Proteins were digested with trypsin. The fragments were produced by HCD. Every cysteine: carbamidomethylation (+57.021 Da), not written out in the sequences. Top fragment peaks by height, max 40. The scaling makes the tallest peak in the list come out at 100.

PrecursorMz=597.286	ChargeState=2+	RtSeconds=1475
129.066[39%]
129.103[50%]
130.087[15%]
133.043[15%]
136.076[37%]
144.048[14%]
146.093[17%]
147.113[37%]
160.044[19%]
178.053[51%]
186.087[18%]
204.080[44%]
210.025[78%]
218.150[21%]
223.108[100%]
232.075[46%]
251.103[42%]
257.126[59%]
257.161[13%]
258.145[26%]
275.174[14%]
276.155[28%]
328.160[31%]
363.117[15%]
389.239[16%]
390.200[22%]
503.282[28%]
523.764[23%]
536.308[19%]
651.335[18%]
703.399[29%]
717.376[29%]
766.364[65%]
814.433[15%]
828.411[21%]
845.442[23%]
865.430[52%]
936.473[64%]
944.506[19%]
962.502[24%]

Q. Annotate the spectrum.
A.
147.113 y1
218.150 y2
503.282 y5
703.399 y7
962.502 y9
232.075 b2
363.117 b3
129.103 y1-18
130.087 y1-17
814.433 y8-17
133.043 a1
204.080 a2
258.145 internal-SLG

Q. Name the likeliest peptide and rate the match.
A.
* CAMQSLGLDAK - 0.99

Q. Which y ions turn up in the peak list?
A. y1, y2, y5, y7 and y9.

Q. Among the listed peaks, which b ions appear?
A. b2 and b3.